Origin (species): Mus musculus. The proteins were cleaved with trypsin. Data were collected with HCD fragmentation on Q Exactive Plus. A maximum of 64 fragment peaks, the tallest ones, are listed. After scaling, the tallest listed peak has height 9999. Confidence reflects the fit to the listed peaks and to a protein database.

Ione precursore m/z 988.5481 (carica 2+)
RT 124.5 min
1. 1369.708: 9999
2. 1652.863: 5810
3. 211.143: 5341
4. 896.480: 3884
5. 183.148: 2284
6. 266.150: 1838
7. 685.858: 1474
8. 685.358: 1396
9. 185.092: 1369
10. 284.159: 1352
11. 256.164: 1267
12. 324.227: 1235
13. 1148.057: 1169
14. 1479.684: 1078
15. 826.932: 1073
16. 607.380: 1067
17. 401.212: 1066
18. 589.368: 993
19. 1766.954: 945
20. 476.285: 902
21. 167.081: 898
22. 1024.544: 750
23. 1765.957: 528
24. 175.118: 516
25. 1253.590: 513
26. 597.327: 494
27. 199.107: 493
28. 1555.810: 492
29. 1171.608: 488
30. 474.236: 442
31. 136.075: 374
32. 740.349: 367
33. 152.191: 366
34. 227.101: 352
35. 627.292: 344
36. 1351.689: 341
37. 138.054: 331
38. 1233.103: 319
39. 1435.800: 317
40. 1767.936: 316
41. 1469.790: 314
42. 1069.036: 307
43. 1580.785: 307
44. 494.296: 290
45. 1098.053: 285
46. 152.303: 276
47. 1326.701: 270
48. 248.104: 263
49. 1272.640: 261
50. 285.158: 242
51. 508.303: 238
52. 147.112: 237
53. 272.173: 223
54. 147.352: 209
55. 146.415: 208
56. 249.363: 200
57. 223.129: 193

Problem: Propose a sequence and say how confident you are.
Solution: IPIPSVPTFQPTTPVPER [firm, 99%]

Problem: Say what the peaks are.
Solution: 167.08 PS-H2O internal | 175.12 y1 | 183.15 a2 | 185.09 PS internal | 199.11 PT internal | 211.14 b2 | 227.10 PE internal | 266.15 PSV-H2O internal | 284.16 PSV internal | 324.23 b3 | 401.21 y3 | 474.24 PTFQ internal | 494.30 PIPSV internal | 589.37 b6-H2O | 597.33 y5 | 607.38 b6 | 685.36 y12++ | 685.86 y12++ 13C | 826.93 y15++ | 896.48 y8 | 1024.54 y9 | 1171.61 y10 | 1351.69 y12-H2O | 1369.71 y12 | 1555.81 y14 | 1652.86 y15 | 1765.96 y16 | 1766.95 y16 13C